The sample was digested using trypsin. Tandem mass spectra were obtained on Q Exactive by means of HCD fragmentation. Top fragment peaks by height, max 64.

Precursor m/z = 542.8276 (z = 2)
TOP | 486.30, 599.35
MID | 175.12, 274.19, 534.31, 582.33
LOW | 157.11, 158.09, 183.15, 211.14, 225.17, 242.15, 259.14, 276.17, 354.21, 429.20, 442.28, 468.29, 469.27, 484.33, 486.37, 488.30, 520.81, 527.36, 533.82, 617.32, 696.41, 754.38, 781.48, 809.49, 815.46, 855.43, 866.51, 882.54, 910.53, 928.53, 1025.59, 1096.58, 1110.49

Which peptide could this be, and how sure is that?
#1 RITIDPITR [99%]

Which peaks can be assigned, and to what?
486.30 -> y4; 599.35 -> b5; 175.12 -> y1; 534.31 -> parent-NH3 2+; 582.33 -> b5-NH3; 809.49 -> b7; 259.14 -> y2-NH3; 469.27 -> y4-NH3; 815.46 -> y7; 183.15 -> PI-CO internal; 157.11 -> y1-H2O; 158.09 -> y1-NH3; 211.14 -> PI internal; 533.82 -> parent-H2O 2+; 468.29 -> y4-H2O; 910.53 -> b8; 276.17 -> y2; 696.41 -> b6; 484.33 -> b4; 882.54 -> a8; 354.21 -> b3-NH3

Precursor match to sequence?
By calculation the m/z is 542.8273, which means an error of +0.6 ppm.

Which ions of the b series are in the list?
b4, b5, b6, b7 and b8.

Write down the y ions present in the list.
y1, y2, y4 and y7.